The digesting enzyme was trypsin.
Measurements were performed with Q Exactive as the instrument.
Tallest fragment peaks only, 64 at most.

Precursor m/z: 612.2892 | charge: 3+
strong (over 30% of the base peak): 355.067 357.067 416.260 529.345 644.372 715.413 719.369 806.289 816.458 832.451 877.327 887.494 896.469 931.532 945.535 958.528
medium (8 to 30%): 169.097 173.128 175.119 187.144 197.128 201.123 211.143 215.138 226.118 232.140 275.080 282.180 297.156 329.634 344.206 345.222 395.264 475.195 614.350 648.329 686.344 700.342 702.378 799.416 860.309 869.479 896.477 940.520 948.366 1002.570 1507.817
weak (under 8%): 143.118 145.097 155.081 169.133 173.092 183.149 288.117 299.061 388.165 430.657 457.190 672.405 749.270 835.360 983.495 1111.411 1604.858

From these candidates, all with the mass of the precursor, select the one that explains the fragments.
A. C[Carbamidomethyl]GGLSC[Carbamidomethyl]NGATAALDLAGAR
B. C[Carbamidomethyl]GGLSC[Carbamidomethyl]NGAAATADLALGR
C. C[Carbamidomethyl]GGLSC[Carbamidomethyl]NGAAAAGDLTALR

B; C[Carbamidomethyl]GGLSC[Carbamidomethyl]NGAAATADLALGR. b and y ions matched in the spectrum: 9 for A, 17 for B and 11 for C.

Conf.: 99%
Peak identities:
- b8, 806.289
- y8, 816.458
- y6, 644.372
- y10, 958.528
- y7, 715.413
- y9, 887.494
- y5, 529.345
- y4, 416.260
- b9, 877.327
- y3, 345.222
- b3, 275.080
- y1, 175.119
- y10-18, 940.520
- y2, 232.140
- b5, 475.195
- b10, 948.366
- y9-18, 869.479
- int(LS-28), 173.128
- int(LS), 201.123
- b9-17, 860.309
- int(AT-28), 145.097
- int(AT-18), 155.081
- int(AT), 173.092
- int(TAD), 288.117
- b7, 749.270
- b4, 388.165
- b5-18, 457.190